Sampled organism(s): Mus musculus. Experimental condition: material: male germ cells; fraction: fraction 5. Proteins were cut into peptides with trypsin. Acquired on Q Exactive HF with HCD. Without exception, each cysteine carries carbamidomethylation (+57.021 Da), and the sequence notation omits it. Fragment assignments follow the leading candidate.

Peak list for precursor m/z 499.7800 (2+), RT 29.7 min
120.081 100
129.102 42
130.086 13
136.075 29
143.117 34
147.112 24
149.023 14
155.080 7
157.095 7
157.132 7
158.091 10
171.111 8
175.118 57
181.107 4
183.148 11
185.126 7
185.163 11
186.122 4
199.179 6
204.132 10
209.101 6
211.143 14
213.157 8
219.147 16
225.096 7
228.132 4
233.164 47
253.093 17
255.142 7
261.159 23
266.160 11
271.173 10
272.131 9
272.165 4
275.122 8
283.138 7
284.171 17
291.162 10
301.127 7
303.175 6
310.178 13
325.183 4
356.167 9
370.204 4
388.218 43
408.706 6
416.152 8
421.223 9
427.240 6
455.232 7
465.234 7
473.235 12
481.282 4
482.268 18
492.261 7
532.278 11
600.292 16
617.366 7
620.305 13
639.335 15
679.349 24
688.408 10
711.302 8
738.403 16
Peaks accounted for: 147.11 -> y1 +K; 284.17 -> y2 +H; 492.26 -> y4 +AH; 639.34 -> y5 +F; 738.40 -> y6 +V; 261.16 -> b2 +FL; 129.10 -> y1-18; 130.09 -> y1-17; 266.16 -> y2-18; 233.16 -> a2; 120.08 -> Imm-F
Putative peptide: FLVFAHHK [0.99]
Mods: none; Calculated mass: 997.5498 Da; Matched intensity: 34%; Bonds covered: 5 of 7; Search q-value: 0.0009; Protein match: SWI/SNF-related matrix-associated actin-dependent regulator of chromatin subfamily A-like protein 1 (Smarcal1, Q8BJL0); Protein positions: 686-693; Order not fixed by the main ion series: F1-L2, A5-H6